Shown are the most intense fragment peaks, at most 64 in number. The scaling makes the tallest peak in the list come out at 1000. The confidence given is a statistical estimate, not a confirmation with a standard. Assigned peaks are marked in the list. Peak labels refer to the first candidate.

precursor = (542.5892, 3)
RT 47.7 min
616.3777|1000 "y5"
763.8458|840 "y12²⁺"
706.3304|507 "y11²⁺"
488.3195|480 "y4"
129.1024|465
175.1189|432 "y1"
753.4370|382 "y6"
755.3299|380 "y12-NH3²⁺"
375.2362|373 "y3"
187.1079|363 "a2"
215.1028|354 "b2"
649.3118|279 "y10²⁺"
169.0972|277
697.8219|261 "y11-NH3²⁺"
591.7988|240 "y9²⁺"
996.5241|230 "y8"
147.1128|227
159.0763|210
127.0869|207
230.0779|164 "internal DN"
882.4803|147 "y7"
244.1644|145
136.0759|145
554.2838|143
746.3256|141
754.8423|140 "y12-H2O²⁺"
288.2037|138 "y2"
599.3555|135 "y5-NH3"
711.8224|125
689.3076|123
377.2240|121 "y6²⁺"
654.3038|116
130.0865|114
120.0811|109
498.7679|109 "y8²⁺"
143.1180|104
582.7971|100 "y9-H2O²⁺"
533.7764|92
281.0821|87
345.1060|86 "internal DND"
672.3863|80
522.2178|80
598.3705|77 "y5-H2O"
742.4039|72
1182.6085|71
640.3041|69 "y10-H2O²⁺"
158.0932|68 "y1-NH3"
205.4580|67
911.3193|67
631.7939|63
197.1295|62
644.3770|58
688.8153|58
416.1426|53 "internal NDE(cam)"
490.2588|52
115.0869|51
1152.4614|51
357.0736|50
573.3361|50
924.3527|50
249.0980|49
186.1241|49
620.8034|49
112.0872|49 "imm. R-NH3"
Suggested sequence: VDNDE(cam)NEHQLSLR, very likely
PTMs: carbamidomethylation on E5
Formula: C65H104N22O27
Theoretical neutral mass: 1624.7441 Da
Precursor mass error: +1.0 ppm
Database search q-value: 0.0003
Source protein: Nucleophosmin (NPM1, P06748)
Position in protein: 33-45
Organism: Homo sapiens
Observed mass: 1624.746 Da
Order not shown by the fragments: none

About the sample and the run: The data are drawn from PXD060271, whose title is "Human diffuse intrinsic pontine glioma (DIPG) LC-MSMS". Organism(s): Homo sapiens. The protein sample was treated with trypsin for digestion. Instrument used: Q Exactive HF. Fragmentation used: HCD.